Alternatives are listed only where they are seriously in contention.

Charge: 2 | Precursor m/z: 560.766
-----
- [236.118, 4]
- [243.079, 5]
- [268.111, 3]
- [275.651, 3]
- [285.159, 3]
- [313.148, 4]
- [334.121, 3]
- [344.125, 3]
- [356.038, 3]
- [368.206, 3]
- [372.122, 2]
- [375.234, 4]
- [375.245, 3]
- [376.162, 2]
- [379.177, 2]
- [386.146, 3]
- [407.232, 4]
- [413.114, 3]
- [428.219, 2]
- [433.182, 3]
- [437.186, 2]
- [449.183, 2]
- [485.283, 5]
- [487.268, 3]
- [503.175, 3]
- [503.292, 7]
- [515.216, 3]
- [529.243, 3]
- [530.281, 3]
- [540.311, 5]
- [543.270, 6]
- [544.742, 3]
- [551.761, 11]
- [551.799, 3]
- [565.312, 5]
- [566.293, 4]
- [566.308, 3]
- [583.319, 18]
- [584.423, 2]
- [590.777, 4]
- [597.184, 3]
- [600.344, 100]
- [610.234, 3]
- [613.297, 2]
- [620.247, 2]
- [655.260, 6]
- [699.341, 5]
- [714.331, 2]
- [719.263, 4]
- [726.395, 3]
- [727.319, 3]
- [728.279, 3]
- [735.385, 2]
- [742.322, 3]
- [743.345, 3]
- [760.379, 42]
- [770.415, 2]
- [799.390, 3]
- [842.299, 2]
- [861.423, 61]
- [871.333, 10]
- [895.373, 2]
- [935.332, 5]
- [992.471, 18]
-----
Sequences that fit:
* QMTC[+57.0215]PQSLR | 0.99
Molecular formula: C44H77N15O15S2
Backbone bonds with an ion: 6 of 8
Neutral mass: 1119.517 Da
Fragment matches: y3 (375.234) | y4 (503.292) | y5 (600.344) | y6 (760.379) | y7 (861.423) | y8 (992.471) | y4-H2O (485.283) | y5-NH3 (583.319) | y6-NH3 (743.345) | b2-NH3 (243.079) | b3-NH3 (344.125) | b4-H2O (503.175) | b6-H2O (728.279) | precursor-H2O++ (551.761) | internal PQS (313.148) | internal C[+57.0215]PQ (386.146)

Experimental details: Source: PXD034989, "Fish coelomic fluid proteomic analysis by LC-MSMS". Proteins were subjected to digestion with trypsin. The instrument in this experiment was timsTOF Pro.